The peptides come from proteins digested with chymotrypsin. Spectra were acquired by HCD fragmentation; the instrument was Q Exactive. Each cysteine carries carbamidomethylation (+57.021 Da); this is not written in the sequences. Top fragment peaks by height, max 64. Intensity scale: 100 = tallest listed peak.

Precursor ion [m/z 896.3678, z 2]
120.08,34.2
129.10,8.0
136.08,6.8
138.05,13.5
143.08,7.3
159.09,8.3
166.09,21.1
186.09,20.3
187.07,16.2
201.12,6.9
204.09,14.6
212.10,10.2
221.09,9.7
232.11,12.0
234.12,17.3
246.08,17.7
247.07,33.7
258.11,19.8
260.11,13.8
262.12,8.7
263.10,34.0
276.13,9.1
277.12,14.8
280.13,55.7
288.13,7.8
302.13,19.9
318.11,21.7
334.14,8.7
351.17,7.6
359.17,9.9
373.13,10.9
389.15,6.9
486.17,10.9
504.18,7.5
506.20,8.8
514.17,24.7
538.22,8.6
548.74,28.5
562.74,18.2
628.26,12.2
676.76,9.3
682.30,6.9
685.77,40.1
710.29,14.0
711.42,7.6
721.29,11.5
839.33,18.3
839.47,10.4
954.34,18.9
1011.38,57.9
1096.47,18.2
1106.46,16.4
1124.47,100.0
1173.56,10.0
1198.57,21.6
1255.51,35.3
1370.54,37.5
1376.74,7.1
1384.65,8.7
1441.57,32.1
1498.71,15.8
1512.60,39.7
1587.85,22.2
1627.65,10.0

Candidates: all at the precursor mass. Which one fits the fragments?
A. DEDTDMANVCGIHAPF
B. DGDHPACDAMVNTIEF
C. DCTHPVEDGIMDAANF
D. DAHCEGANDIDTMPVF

Pick C, DCTHPVEDGIMDAANF.

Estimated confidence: high
Marked peaks: 120.08: F immonium, 143.08: internal AA, 166.09: y1, 186.09: internal AN, 187.07: internal DA, 247.07: internal MD, 258.11: internal DAA, 262.12: y2-H2O, 263.10: y2-NH3, 280.13: y2, 318.11: internal MDA, 334.14: y3-NH3, 351.17: y3, 389.15: internal MDAA, 486.17: a4, 506.20: b9^2, 514.17: b4, 562.74: b10^2, 628.26: b11^2, 676.76: b12-H2O^2, 682.30: a6, 685.77: b12^2, 710.29: b6, 721.29: b13^2, 839.33: b7, 1011.38: b9, 1096.47: a10, 1106.46: b10-H2O, 1124.47: b10, 1255.51: b11, 1370.54: b12, 1441.57: b13, 1512.60: b14